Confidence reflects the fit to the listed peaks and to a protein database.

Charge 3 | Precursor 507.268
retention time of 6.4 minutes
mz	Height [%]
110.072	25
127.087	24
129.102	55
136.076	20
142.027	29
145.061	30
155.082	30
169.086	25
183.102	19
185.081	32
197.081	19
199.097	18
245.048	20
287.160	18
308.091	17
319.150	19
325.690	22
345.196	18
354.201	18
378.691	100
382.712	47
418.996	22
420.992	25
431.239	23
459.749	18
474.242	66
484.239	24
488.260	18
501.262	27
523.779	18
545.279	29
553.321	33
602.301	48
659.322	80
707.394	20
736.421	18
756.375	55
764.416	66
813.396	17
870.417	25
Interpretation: GRKGPGPGGPGGAGGARGG
Estimated probability: 90%
Modifications: none; Formula: C61H102N26O20; Theoretical neutral mass: 1518.7764 Da; Intensity explained: 68%; Bonds covered: 8 of 18; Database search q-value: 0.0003; From protein: Neurogranin (Nrgn, P60761); Residues: 52-70; Organism: Mus musculus; Order not fixed by the main ion series: G1-G6, G14-G19
Identified fragments:
int(GP-28): 127.087
int(GP): 155.082
b(7)^2: 325.690
b(8)-18^2: 345.196
b(8)^2: 354.201
y(10)^2: 378.691
b(9)^2: 382.712
b(10)^2: 431.239
b(11)^2: 459.749
y(6): 474.242
y(13)^2: 484.239
b(12)^2: 488.260
p-18^3: 501.262
b(13)^2: 523.779
y(7): 545.279
b(6): 553.321
y(8): 602.301
y(9): 659.322
b(8): 707.394
a(9): 736.421
y(10): 756.375
b(9): 764.416
y(11): 813.396
y(12): 870.417

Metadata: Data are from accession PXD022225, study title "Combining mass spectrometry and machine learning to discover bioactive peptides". The sample was sourced from Mus musculus. These peptides were analyzed without prior protease digestion. The fragmentation method was HCD.